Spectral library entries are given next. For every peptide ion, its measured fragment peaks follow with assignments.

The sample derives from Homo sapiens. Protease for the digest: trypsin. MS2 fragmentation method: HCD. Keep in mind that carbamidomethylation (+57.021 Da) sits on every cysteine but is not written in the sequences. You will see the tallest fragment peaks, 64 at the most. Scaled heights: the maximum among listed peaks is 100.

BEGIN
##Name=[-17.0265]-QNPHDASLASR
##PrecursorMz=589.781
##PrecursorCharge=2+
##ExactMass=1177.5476
| m/z | Int. % | label |
| ----- | ----- | ----- |
| 964.419 | 15 |  |
| 953.476 | 5 | y9 |
| 927.493 | 7 |  |
| 866.411 | 7 |  |
| 856.426 | 30 | y8 |
| 849.391 | 9 |  |
| 828.364 | 4 | b8-H2O |
| 733.290 | 9 | b7 |
| 729.428 | 4 |  |
| 729.352 | 4 |  |
| 719.368 | 100 | y7 |
| 715.278 | 5 | b7-H2O |
| 701.358 | 5 | y7-H2O |
| 663.329 | 6 |  |
| 646.257 | 9 | b6 |
| 630.357 | 6 |  |
| 604.341 | 54 | y6 |
| 586.329 | 4 | y6-H2O |
| 581.270 | 14 | precursor-NH3^2+ |
| 580.774 | 6 | precursor-H2O^2+ |
| 575.221 | 26 | b5 |
| 571.265 | 4 |  |
| 558.196 | 5 | b5-NH3 |
| 545.251 | 4 |  |
| 539.749 | 6 |  |
| 533.304 | 21 | y5 |
| 516.259 | 5 |  |
| 477.244 | 43 | y9^2+ |
| 468.239 | 6 | y9-H2O^2+ |
| 460.194 | 15 | b4 |
| 446.271 | 7 | y4 |
| 443.167 | 8 | b4-NH3 |
| 433.709 | 10 |  |
| 432.199 | 29 | a4 |
| 428.717 | 36 | y8^2+ |
| 416.261 | 6 |  |
| 415.172 | 8 |  |
| 397.151 | 4 |  |
| 385.220 | 8 |  |
| 350.146 | 7 | int. PHD |
| 333.188 | 9 | y3 |
| 330.148 | 7 |  |
| 323.135 | 8 | b3 |
| 316.161 | 5 | y3-NH3 |
| 302.077 | 4 |  |
| 284.169 | 9 |  |
| 271.173 | 5 |  |
| 266.158 | 4 |  |
| 262.148 | 4 | y2 |
| 253.090 | 4 |  |
| 245.121 | 5 | y2-NH3 |
| 235.116 | 16 |  |
| 226.079 | 4 | b2 |
| 216.095 | 9 |  |
| 207.121 | 13 |  |
| 181.058 | 6 |  |
| 175.124 | 10 |  |
| 175.116 | 21 | y1 |
| 166.058 | 4 |  |
| 158.089 | 5 |  |
| 147.110 | 4 |  |
| 129.105 | 10 |  |
| 129.100 | 7 |  |
| 110.073 | 7 | H immonium |
END
Conf.: very strong, 99%

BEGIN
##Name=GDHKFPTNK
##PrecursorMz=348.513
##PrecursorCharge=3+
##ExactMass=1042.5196
| m/z | Int. % | label |
| ----- | ----- | ----- |
| 606.326 | 14 | y5 |
| 585.279 | 33 | b5 |
| 567.268 | 15 | b5-H2O |
| 459.256 | 100 | y4 |
| 449.214 | 12 | b8^2+ |
| 442.234 | 8 | y4-NH3 |
| 441.247 | 25 | y4-H2O |
| 438.210 | 38 | b4 |
| 436.244 | 23 | y7^2+ |
| 427.736 | 7 |  |
| 424.220 | 9 |  |
| 420.199 | 20 | b4-H2O |
| 413.231 | 15 | int. HKF |
| 395.219 | 17 |  |
| 383.188 | 8 | b7-H2O^2+ |
| 381.190 | 9 | int. DHK |
| 372.189 | 30 |  |
| 362.203 | 60 | y3 |
| 354.178 | 8 |  |
| 344.194 | 9 | y3-H2O |
| 342.511 | 18 | precursor-H2O^3+ |
| 336.836 | 7 |  |
| 331.161 | 17 |  |
| 329.506 | 14 | y8^3+ |
| 327.168 | 8 |  |
| 323.503 | 10 |  |
| 322.172 | 10 |  |
| 313.151 | 13 | int. PTN |
| 310.115 | 40 | b3 |
| 295.140 | 13 | int. PTN-H2O |
| 293.142 | 34 | b5^2+ |
| 292.104 | 31 | b3-H2O |
| 291.165 | 27 | y7^3+ |
| 285.161 | 13 |  |
| 284.138 | 24 | b5-H2O^2+ |
| 284.010 | 17 |  |
| 279.145 | 87 |  |
| 270.635 | 21 |  |
| 270.140 | 29 |  |
| 268.135 | 8 |  |
| 266.161 | 29 | int. HK |
| 264.631 | 10 |  |
| 261.156 | 55 | y2 |
| 255.626 | 12 |  |
| 253.093 | 16 | int. DH |
| 250.634 | 18 |  |
| 248.151 | 12 |  |
| 244.129 | 15 | y2-NH3 |
| 239.632 | 11 |  |
| 230.132 | 63 | y4^2+ |
| 226.119 | 20 |  |
| 216.098 | 7 | int. TN |
| 209.093 | 11 |  |
| 199.108 | 15 | int. PT |
| 193.121 | 25 |  |
| 173.056 | 17 | b2 |
| 171.113 | 8 | int. PT-CO |
| 147.113 | 29 | y1 |
| 145.061 | 17 | a2 |
| 130.087 | 27 | y1-NH3 |
| 129.103 | 89 | y1-H2O |
| 127.051 | 50 |  |
| 120.081 | 88 | F immonium |
| 110.072 | 54 | H immonium |
END
Conf.: very strong, 99%

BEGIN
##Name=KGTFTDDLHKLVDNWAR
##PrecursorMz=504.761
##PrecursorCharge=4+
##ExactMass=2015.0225
| m/z | Int. % | label |
| ----- | ----- | ----- |
| 1015.483 | 13 | b9 |
| 1001.547 | 14 | y8 |
| 878.419 | 10 | b8 |
| 873.454 | 29 | y7 |
| 865.424 | 9 | y14^2+ |
| 846.067 | 8 |  |
| 843.415 | 12 |  |
| 840.394 | 9 |  |
| 791.897 | 27 | y13^2+ |
| 783.887 | 10 | b14-H2O^2+ |
| 765.337 | 47 | b7 |
| 760.370 | 18 | y6 |
| 748.294 | 11 |  |
| 741.874 | 11 |  |
| 741.380 | 10 | y12^2+ |
| 735.873 | 12 | b13^2+ |
| 727.370 | 8 | b13-NH3^2+ |
| 683.857 | 9 | y11^2+ |
| 679.364 | 8 |  |
| 678.370 | 18 | b12^2+ |
| 672.269 | 8 |  |
| 661.299 | 43 | y5 |
| 650.307 | 15 | b6 |
| 628.829 | 20 | b11^2+ |
| 620.814 | 10 |  |
| 620.323 | 11 | b11-NH3^2+ |
| 600.380 | 44 |  |
| 583.352 | 9 |  |
| 572.289 | 22 | b10^2+ |
| 569.806 | 31 | y9^2+ |
| 563.778 | 10 | b10-NH3^2+ |
| 547.267 | 29 |  |
| 546.275 | 63 | y4 |
| 529.252 | 9 | y4-NH3 |
| 501.272 | 14 | y8^2+ |
| 500.756 | 12 | precursor-NH3^4+ iso1 |
| 500.505 | 20 | precursor-NH3^4+ |
| 469.310 | 12 |  |
| 443.580 | 12 |  |
| 432.233 | 90 | y3 |
| 417.900 | 14 | y10^3+ |
| 409.290 | 40 |  |
| 380.207 | 9 | y9^3+ |
| 367.267 | 13 |  |
| 288.131 | 11 |  |
| 287.170 | 8 | b3 |
| 266.159 | 12 | int. HK |
| 251.149 | 13 | int. LH |
| 246.155 | 100 | y2 |
| 235.143 | 9 |  |
| 229.127 | 8 | y2-NH3 |
| 221.128 | 19 |  |
| 208.107 | 18 | y3-NH3^2+ |
| 186.123 | 8 | b2 |
| 175.118 | 37 | y1 |
| 159.091 | 70 | W immonium |
| 159.076 | 8 | int. GT |
| 136.075 | 18 |  |
| 132.080 | 10 |  |
| 131.081 | 10 | int. GT-CO |
| 130.064 | 22 |  |
| 129.102 | 66 |  |
| 120.080 | 70 | F immonium |
| 110.071 | 53 | H immonium |
END
Conf.: very strong, 99%